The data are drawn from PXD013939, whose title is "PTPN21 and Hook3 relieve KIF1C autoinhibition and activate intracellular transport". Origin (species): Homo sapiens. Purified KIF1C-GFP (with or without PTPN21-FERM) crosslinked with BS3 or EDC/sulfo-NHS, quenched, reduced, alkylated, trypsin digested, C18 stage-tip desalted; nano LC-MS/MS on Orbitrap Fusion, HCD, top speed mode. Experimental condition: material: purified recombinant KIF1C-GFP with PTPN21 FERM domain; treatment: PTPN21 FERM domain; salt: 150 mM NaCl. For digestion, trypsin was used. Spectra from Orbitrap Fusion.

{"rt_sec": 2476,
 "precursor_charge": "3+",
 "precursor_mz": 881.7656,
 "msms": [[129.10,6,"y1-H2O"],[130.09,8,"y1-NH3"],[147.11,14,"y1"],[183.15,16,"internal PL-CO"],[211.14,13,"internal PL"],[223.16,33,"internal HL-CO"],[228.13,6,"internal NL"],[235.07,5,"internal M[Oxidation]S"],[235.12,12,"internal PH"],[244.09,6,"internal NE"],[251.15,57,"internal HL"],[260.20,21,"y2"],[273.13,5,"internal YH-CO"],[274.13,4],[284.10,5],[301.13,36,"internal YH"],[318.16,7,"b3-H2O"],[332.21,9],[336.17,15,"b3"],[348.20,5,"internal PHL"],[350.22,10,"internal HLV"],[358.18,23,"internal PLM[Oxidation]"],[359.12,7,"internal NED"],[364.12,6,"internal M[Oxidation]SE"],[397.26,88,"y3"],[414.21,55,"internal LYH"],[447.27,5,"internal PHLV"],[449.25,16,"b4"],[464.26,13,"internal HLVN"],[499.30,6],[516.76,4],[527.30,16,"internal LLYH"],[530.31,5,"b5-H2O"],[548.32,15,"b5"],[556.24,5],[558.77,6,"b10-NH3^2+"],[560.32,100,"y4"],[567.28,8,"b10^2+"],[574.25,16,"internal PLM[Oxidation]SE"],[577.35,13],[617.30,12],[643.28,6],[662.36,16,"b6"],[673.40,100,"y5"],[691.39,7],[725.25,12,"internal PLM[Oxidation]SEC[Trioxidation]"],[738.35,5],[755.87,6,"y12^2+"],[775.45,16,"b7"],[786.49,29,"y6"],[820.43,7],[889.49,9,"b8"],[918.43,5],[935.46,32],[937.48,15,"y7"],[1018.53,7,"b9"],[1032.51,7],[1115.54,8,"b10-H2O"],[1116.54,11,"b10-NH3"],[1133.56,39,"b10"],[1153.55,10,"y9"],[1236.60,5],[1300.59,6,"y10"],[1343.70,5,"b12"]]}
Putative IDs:
* TPHLVNLNEDPLM[Oxidation]SEC[Trioxidation]LLYHIK: probable
Modifications: oxidation on M13 and trioxidation on C16; Calculated mass: 2642.2720 Da; Error: +1.1 ppm; Matched intensity: 88%; Bonds covered: 17 of 21; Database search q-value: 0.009; From protein: Kinesin-like protein KIF1C (KIF1C, O43896); Position in protein: 498-519; Observed mass: 2642.275 Da